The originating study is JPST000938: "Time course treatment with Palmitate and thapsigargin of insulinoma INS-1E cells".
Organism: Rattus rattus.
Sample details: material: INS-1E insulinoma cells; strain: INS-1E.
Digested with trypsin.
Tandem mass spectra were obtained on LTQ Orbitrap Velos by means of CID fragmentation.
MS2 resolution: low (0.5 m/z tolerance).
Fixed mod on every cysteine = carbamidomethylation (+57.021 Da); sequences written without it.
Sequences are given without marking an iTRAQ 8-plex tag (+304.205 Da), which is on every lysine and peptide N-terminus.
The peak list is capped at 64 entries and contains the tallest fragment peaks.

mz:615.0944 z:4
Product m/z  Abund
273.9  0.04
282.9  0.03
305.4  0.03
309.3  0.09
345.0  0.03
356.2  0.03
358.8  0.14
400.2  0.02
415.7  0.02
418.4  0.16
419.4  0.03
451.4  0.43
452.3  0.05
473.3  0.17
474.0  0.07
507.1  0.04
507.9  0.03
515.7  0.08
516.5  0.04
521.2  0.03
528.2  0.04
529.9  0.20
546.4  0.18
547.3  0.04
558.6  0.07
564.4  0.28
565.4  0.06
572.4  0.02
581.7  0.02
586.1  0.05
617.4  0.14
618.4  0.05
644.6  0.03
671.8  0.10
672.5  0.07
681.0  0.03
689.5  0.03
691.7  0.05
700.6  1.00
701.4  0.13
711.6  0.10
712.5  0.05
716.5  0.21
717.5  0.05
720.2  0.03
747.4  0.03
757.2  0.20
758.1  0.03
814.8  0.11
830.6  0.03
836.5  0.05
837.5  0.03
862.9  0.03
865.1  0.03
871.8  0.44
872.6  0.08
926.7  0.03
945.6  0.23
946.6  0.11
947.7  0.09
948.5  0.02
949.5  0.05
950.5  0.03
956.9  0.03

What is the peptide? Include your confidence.
IQAVNDIGDGPFSQFIK (prob. 99%)

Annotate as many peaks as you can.
309.3 b3(2+) | 358.8 b4(2+) | 418.4 b1 | 419.4 b1 13C | 451.4 y1 | 452.3 y1 13C | 529.9 b7(2+) | 546.4 b2 | 547.3 b2 13C | 564.4 y2 | 565.4 y2 13C | 617.4 b3 | 618.4 b3 13C | 671.8 y9(2+) | 700.6 y10(2+) | 711.6 y3 | 712.5 y3 13C | 716.5 b4 | 717.5 b4 13C | 757.2 y11(2+) | 814.8 y12(2+) | 830.6 b5 | 871.8 y13(2+) | 926.7 y5 | 945.6 b6 | 946.6 b6 13C

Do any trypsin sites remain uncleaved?
Missed sites: 0.

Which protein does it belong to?
Fibronectin type III domain containing 3B (Fndc3b, A0ABK0LL52, Rattus norvegicus), residues 938 to 954; the same sequence is also encoded elsewhere (other genes: 1).

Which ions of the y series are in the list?
y1, y2, y3, y5, y9, y10, y11, y12 and y13.